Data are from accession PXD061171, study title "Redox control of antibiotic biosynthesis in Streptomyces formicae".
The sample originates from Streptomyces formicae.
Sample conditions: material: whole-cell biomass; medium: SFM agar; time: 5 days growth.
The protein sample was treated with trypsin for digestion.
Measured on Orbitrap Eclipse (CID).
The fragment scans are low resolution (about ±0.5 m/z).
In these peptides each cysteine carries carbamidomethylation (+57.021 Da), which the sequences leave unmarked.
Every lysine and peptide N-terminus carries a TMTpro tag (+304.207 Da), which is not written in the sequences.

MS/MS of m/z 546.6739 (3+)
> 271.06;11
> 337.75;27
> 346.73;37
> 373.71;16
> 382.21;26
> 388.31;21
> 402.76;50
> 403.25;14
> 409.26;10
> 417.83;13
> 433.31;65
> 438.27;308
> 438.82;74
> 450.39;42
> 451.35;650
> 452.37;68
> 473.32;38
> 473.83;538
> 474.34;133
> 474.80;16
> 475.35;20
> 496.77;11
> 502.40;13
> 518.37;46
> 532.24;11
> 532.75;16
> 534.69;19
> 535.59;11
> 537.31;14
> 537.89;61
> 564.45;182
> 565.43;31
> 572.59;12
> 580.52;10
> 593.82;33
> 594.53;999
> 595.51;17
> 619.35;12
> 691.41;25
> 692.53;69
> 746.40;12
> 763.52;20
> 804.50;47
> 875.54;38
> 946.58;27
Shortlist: {"SVAEIAAQLK": "confident"}
Molecular formula: C61[13C]14H130N14[15N]4O21; Calculated monoisotopic mass: 1637.0009 Da; Error: -0.6 ppm; Cleavages seen: 6 of 9; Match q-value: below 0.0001; Protein's organism: Streptomyces formicae
Labelled peaks:
451.35 → y1+
564.45 → y2+
692.53 → y3+
763.52 → y4+
691.41 → b4+
804.50 → b5+
402.76 → b5++
875.54 → b6+
438.27 → b6++
946.58 → b7+
473.83 → b7++
537.89 → b8++
594.53 → b9++
433.31 → y1-H2O+
473.32 → b2-H2O+
452.37 → y1+ 13C